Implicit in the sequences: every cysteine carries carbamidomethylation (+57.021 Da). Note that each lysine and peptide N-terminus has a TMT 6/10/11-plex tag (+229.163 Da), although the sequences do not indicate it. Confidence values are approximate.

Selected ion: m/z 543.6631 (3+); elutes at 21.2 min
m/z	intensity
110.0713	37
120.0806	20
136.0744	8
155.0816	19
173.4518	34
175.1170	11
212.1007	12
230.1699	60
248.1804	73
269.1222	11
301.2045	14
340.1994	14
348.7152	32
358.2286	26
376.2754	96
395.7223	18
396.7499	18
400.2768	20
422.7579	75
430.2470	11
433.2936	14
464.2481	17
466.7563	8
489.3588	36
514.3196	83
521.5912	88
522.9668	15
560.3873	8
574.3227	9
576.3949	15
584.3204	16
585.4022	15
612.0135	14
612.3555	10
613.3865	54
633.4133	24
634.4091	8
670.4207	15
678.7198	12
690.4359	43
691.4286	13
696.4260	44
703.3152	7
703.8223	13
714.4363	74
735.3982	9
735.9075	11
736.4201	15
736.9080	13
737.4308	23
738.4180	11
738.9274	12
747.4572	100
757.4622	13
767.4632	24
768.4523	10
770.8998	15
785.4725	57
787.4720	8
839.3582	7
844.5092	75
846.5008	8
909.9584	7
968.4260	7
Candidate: AVNVTAPGGGSLK, 99%
PTMs: only the fixed ones | Molecular formula: C66[13C]8H127N17[15N]2O21 | Mass error: +0.7 ppm | Cleavages seen: 12 of 12 | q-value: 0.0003 | Neutral mass: 1627.967 Da
Assigned peaks: 747.4572 y6; 376.2754 y1; 514.3196 b3; 422.7579 y7++; 844.5092 y7; 714.4363 b5; 230.1699 whole tag; 785.4725 b6; 613.3865 b4; 696.4260 b5-H2O; 690.4359 y5; 489.3588 y2; 633.4133 y4; 767.4632 b6-H2O; 400.2768 b2; 155.0816 int(PG); 576.3949 y3; 301.2045 b1; 269.1222 int(PGGG); 768.4523 b6-NH3

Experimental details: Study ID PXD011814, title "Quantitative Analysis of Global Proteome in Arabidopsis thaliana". Organism of origin: Arabidopsis thaliana. Sample details: material: seedling. The protease here was trypsin. The mass spectrometer used was Q Exactive, with HCD as the fragmentation method.